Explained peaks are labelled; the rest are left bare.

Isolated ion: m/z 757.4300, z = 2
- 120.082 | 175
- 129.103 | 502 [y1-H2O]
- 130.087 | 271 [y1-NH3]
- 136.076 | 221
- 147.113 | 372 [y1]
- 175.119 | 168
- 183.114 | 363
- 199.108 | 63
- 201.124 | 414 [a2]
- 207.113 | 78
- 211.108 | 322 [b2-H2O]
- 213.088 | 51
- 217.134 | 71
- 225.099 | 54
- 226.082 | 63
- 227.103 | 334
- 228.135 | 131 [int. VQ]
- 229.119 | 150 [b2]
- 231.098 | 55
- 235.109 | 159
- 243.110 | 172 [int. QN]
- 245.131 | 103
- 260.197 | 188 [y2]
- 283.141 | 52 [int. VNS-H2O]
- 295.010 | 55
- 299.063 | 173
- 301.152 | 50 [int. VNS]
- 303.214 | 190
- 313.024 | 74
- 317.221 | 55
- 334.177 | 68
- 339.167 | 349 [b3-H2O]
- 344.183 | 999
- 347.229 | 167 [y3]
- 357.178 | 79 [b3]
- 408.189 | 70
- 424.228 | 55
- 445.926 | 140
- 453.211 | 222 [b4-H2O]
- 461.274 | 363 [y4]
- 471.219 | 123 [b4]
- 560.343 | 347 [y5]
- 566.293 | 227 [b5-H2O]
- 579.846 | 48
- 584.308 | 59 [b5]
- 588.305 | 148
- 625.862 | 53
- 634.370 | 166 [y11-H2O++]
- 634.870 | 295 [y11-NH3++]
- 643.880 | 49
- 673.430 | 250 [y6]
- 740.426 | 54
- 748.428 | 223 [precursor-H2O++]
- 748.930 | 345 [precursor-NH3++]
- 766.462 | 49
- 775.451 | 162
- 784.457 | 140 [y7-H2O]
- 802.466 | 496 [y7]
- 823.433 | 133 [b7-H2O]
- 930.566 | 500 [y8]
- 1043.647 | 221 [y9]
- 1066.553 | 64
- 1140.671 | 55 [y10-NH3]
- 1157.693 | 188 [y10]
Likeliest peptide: EVQNLKEIVNSLK [90%]
Modifications: none | Share of listed intensity explained: 63% | Backbone bonds with an ion: 11 of 12 | Protein match: Fibroleukin (FGL2, Q14314) | Residues: 81-93 | Taxon: Homo sapiens

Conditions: The sample was taken from Homo sapiens. Digestion was done with trypsin. Fragmentation used: HCD.